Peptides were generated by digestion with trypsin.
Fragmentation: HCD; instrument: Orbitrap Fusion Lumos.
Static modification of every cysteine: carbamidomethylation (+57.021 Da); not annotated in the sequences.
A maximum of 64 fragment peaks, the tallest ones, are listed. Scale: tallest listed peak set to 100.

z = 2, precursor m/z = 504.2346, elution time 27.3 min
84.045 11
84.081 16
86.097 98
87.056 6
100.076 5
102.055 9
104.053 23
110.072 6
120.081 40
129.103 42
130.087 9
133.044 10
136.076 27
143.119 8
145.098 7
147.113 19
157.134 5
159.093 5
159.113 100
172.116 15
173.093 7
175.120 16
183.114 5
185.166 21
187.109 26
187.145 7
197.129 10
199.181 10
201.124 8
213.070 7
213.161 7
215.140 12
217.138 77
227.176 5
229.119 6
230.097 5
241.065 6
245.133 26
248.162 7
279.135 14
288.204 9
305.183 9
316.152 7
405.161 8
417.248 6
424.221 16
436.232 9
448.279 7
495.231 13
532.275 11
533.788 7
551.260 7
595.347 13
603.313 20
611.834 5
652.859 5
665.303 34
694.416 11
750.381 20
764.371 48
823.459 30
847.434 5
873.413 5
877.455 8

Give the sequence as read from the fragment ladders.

Neutral precursor mass: 1006.455 Da, from m/z 504.2346 at charge 2+.

y fragments, read from the C-terminus, starting with one water and one proton (19.018):
y1 175.120: +156.102 = R
y2 288.204: +113.084 = L/I
y3 417.248: +129.044 = E
y4 532.275: +115.027 = D
y5 603.313: +71.038 = A
y6 750.381: +147.068 = F
y7 847.434: +97.053 = P
Interval from the last y ion to the full peptide (MH+): 160.03 = C(+57.02)

Match: CPFADELR, calculated mass 1006.454 Da. Telling L from I takes more than these masses.

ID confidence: 99%
What each peak is: 84.045 is imm E-H2O, 86.097 is imm L/I, 102.055 is imm E, 120.081 is imm F, 133.044 is a1, 175.120 is y1, 230.097 is a2, 288.204 is y2, 405.161 is b3, 417.248 is y3, 424.221 is y7++, 495.231 is prec-H2O++, 532.275 is y4, 603.313 is y5, 750.381 is y6, 847.434 is y7
Likely interfering peptide: MLVNDNFR [z=2] - 245.133 is b2, 436.232 is y3, 551.260 is y4, 665.303 is y5, 764.371 is y6, 877.455 is y7